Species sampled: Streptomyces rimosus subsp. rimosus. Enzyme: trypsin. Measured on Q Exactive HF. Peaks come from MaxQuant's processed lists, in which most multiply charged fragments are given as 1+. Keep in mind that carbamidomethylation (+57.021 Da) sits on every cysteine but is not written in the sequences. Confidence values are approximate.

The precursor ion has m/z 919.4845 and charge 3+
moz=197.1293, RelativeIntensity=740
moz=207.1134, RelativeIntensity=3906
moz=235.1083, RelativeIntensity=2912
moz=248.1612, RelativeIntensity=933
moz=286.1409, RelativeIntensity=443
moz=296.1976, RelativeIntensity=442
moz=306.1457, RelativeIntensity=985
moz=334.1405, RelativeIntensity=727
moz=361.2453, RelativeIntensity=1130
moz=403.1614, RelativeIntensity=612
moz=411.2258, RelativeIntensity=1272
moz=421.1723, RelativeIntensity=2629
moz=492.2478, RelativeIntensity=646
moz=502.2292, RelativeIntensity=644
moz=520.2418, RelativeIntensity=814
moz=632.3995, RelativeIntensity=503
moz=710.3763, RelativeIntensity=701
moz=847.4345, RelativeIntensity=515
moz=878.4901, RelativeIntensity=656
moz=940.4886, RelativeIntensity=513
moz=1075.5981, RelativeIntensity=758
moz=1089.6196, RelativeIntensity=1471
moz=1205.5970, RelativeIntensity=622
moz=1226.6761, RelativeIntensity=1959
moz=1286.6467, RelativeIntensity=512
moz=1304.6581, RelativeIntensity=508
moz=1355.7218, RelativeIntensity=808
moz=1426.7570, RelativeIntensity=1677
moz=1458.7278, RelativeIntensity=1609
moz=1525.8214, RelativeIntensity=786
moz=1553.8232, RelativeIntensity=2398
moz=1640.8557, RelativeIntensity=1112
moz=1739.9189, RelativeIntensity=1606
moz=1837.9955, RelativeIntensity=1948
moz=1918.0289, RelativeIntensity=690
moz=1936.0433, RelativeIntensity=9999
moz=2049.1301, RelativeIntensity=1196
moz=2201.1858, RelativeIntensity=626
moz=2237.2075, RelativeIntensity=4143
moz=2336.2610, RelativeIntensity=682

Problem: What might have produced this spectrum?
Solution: SFADVSTLPVVDVAEHGAETVATVLTK
Certainty: near certain

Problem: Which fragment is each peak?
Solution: 1936.0433 y19, 2237.2075 y22, 207.1134 a2, 235.1083 b2, 421.1723 b4, 1226.6761 y12, 1426.7570 y14, 1739.9189 y17, 1089.6196 y11, 411.2258 internal PVVD, 2049.1301 y20, 361.2453 y3, 1640.8557 y16, 306.1457 b3, 248.1612 y2, 520.2418 b5, 1355.7218 y13, 1525.8214 y15, 1075.5981 y21++, 197.1293 internal PV, 334.1405 internal FAD, 1918.0289 y19-H2O, 2336.2610 y23, 492.2478 a5, 502.2292 b5-H2O, 403.1614 b4-H2O, 632.3995 y6, 286.1409 internal ADV, 296.1976 internal PVV

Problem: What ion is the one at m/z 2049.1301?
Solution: For m/z 2049.1301, the assignment is y20: the last 20 residues (LPVVDVAEHGAETVATVLTK), charge 1+.